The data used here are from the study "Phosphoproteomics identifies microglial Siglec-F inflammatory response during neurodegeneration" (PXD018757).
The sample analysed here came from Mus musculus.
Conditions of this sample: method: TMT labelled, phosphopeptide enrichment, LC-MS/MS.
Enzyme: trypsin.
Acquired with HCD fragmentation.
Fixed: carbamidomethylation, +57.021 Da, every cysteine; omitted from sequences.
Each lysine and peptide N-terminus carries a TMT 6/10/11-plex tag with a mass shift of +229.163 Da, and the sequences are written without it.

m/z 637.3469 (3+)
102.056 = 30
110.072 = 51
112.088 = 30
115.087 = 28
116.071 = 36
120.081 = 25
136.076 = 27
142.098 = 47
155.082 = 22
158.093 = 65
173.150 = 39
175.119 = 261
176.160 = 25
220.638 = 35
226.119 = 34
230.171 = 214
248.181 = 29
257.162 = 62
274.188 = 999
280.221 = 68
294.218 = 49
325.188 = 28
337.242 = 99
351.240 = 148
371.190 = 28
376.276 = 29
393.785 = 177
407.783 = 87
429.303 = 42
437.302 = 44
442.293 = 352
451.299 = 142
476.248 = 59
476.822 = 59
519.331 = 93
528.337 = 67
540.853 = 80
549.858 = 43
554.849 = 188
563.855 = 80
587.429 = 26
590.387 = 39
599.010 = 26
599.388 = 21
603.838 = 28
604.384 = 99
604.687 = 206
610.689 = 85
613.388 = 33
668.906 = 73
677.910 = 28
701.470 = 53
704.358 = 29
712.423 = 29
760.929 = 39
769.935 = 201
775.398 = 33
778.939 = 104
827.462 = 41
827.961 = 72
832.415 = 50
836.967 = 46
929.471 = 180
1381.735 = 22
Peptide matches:
#1 KNLS(ph)PGAVESDVR (high, 99%)
Molecular formula: C73[13C]8H139N20[15N]2O28P | Calculated mass: 1909.0076 Da | Bonds covered: 10 of 12 | Precursor neutral mass: 1909.019 Da | Stretches of unproven order: V8-E9, S10-D11
Annotated peaks: y1 (175.119), y2 (274.188), y4 (476.248), y6 (704.358), y7 (775.398), y8 (832.415), y9 (929.471), b1 (587.429), b1 2+ (294.218), b2 (701.470), b2 2+ (351.240), b3 2+ (407.783), b7 2+ (603.838), y1-NH3 (158.093), y2-NH3 (257.162), b4-H3PO4 2+ (442.293), b6-H3PO4 2+ (519.331), b7-H3PO4 2+ (554.849), b8-H3PO4 2+ (604.384), b9-H3PO4 2+ (668.906), b10-H3PO4 2+ (712.423), b11-H3PO4 2+ (769.935), p-H3PO4 3+ (604.687), internal PG (155.082), internal PGA (226.119), internal PGAV (325.188), imm E (102.056), imm R-NH3 (112.088), whole tag (230.171)